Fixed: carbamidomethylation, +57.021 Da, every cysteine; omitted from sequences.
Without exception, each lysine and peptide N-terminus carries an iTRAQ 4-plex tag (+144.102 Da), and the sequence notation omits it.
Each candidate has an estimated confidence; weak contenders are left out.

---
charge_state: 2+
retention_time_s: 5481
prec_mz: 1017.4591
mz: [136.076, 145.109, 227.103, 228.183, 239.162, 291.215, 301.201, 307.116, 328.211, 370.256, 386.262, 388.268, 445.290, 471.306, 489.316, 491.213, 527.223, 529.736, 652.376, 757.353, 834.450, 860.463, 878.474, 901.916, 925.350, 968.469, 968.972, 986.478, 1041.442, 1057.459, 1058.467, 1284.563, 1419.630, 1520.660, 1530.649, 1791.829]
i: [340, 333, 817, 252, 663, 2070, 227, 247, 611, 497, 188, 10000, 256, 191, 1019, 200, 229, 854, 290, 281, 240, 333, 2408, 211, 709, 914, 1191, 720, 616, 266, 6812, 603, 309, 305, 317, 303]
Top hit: S(ph)REEEWDPEYTPK [0.99]
Modifications: phosphorylation on S1
Elemental formula: C81[13C]6H129N20[15N]2O32P
Matched intensity: 81%
Neutral mass: 2032.904 Da
Interpreted peaks: imm. Y = 136.076; tag ion = 145.109; int(PE) = 227.103; y1+ = 291.215; y2-H2O+ = 370.256; y2+ = 388.268; y3-H2O+ = 471.306; y3+ = 489.316; int(PEYT) = 491.213; b7-H3PO4++ = 529.736; y4+ = 652.376; b5-H3PO4+ = 757.353; y6-H2O+ = 860.463; y6+ = 878.474; p-H3PO4++ = 968.469; p-H3PO4++ isotope = 968.972; b7-H3PO4+ = 1058.467; b9-H3PO4+ = 1284.563

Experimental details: Taxon: Mus musculus. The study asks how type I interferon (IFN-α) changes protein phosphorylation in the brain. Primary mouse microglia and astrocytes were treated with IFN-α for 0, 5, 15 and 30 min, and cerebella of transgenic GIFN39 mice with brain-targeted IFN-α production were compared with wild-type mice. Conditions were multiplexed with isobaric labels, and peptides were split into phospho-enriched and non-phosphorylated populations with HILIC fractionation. The sample: material: primary astrocytes; extract: singly phosphorylated peptides; fraction: 2. Proteins were subjected to digestion with trypsin. Spectrometer: Q Exactive.